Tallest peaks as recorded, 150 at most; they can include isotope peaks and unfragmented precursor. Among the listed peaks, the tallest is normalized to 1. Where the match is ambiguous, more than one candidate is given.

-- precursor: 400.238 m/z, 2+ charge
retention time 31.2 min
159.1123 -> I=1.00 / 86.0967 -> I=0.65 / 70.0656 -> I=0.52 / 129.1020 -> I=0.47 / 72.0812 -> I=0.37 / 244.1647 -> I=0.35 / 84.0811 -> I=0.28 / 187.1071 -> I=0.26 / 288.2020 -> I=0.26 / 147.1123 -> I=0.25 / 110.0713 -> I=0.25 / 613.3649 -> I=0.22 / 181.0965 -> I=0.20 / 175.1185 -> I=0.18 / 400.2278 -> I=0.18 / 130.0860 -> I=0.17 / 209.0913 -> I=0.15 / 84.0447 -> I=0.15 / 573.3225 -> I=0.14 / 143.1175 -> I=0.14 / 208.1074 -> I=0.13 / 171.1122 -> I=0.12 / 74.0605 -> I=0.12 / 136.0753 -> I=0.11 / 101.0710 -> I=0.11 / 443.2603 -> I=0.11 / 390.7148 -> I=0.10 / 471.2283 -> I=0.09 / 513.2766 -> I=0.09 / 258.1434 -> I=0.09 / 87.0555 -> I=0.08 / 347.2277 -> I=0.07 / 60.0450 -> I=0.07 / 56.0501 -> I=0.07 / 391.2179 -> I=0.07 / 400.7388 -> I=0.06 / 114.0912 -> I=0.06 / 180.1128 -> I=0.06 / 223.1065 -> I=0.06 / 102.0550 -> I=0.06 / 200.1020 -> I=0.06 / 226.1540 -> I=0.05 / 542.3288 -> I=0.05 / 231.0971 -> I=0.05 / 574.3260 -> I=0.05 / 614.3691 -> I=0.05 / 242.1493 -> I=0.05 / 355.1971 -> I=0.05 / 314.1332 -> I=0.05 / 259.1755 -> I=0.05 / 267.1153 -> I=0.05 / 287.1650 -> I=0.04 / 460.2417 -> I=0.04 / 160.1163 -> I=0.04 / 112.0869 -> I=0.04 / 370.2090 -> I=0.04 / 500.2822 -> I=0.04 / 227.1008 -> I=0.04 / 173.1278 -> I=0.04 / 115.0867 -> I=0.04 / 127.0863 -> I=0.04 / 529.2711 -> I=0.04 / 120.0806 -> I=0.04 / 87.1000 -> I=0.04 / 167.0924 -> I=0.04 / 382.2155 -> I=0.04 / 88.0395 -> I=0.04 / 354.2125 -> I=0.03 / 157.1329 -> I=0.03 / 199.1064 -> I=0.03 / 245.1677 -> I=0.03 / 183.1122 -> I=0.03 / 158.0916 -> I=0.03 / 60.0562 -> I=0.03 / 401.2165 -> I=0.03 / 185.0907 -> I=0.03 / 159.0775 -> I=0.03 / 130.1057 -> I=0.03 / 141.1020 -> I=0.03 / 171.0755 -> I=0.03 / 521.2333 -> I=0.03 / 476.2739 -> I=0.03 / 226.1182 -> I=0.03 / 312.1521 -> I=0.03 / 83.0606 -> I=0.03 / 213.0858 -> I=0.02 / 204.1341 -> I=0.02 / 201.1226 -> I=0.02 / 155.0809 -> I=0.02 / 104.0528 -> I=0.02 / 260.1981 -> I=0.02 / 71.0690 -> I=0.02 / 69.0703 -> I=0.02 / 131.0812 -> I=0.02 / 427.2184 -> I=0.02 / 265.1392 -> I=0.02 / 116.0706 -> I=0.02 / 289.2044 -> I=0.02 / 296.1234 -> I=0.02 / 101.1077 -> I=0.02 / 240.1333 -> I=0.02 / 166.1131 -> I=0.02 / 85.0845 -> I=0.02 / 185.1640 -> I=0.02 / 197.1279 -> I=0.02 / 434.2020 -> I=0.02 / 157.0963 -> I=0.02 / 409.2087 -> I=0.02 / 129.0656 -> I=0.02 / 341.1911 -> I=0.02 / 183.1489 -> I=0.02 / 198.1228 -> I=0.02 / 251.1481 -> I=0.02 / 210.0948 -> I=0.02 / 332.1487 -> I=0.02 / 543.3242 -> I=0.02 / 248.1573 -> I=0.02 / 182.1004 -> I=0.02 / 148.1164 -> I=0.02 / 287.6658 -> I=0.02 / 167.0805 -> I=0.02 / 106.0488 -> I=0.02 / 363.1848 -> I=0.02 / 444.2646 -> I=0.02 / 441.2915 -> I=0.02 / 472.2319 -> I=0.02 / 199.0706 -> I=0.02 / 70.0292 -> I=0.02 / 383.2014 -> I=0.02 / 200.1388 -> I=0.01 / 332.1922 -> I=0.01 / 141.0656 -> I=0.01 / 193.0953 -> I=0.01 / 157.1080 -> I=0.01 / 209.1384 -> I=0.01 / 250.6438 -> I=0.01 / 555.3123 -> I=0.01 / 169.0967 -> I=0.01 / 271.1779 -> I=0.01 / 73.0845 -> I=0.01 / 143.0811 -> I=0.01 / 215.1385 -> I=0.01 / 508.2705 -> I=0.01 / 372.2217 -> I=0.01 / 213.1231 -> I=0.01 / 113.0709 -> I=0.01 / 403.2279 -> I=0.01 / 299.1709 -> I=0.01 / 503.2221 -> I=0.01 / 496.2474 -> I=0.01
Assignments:
- y1 +K, 147.1123
- y2 +P, 244.1647
- y3 +Q, 372.2217
- y4 +A, 443.2603
- y5 +V, 542.3288
- y6 +A, 613.3649
- b2 +SV, 187.1071
- b3 +A, 258.1434
- y1-H2O, 129.1020
- y1-NH3, 130.0860
- y2-H2O, 226.1540
- y3-H2O, 354.2125
- y3-NH3, 355.1971
- b2-H2O, 169.0967
- b3-H2O, 240.1333
- a1, 60.0450
- a2, 159.1123
- internal AVA, 242.1493
- internal VAQ, 299.1709
- internal AVAQ, 370.2090
- immonium P, 70.0656
- immonium V, 72.0812
- immonium Q-NH3, 84.0447
- immonium K-NH3, 84.0811
- immonium Q, 101.0710
- immonium K, 101.1077
- immonium P 13C, 71.0690
- immonium V 13C, 73.0845
- immonium K-NH3 13C, 85.0845
- y1-H2O 13C, 130.1057
- y1 13C, 148.1164
- a2 13C, 160.1163
- y2 13C, 245.1677
- y4 13C, 444.2646
- y6 13C, 614.3691
Top hit: SVAVAQPK, firm, 98%
Modifications: none
Intensity explained: 47%
Bond coverage: 6 of 7
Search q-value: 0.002
Organism: Mus musculus
Measured neutral mass: 798.461 Da

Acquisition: Sample source (organism): Mus musculus. Conditions of this sample: genotype: wild type. The enzyme used for digestion was trypsin. Instrument used: Q Exactive Plus. Fragmentation used: HCD.